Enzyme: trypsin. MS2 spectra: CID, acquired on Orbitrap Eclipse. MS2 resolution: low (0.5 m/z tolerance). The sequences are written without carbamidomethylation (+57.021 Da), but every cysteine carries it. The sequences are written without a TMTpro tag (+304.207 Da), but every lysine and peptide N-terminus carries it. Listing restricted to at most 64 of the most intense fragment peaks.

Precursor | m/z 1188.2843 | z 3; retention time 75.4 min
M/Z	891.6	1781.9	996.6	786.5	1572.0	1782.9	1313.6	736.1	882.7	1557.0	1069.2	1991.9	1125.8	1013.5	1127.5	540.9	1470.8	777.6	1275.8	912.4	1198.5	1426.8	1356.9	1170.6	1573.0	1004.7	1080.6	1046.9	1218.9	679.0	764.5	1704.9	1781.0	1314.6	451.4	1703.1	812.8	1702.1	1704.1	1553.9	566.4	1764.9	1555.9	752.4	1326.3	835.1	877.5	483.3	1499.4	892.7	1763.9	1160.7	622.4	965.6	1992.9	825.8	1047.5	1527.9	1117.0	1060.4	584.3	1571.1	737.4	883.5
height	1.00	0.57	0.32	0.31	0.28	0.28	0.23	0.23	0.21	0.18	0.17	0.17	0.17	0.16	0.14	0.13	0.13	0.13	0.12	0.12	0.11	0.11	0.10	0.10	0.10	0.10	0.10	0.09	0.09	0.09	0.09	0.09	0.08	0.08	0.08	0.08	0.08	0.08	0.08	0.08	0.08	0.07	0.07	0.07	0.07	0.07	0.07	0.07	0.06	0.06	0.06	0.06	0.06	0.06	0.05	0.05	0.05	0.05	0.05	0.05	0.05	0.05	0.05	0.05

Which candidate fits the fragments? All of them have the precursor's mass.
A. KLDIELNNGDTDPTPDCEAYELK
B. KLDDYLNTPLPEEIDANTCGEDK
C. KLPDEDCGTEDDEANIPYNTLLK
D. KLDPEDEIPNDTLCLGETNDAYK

B, peptide KLDDYLNTPLPEEIDANTCGEDK. Series b and y, matched ions: 7 for A, 37 for B, 7 for C and 7 for D.

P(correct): 99%
Peak assignments: {"y1": 451.4, "y2": 566.4, "y4": 752.4, "y5": 912.4, "y6": 1013.5, "y7": 1127.5, "y8": 1198.5, "y9": 1313.6, "y10": 1426.8, "y11": 1555.9, "y13": 1781.9, "y15": 1991.9, "y15 2+": 996.6, "y16 2+": 1046.9, "y18 2+": 1160.7, "b1": 737.4, "b3": 965.6, "b3 2+": 483.3, "b4": 1080.6, "b4 2+": 540.9, "b5 2+": 622.4, "b6": 1356.9, "b6 2+": 679.0, "b7": 1470.8, "b7 2+": 736.1, "b8": 1572.0, "b8 2+": 786.5, "b9 2+": 835.1, "b12 2+": 1004.7, "b13 2+": 1069.2, "b14 2+": 1125.8, "b16 2+": 1218.9, "b17 2+": 1275.8, "b18 2+": 1326.3, "b21 2+": 1499.4, "b22 2+": 1557.0, "b8-H2O": 1553.9, "y13-H2O 2+ or b10-H2O 2+": 882.7, "y13 2+ or b10 2+": 891.6, "y9 isotope": 1314.6, "b8 isotope": 1573.0, "y13 isotope": 1782.9, "y15 isotope": 1992.9}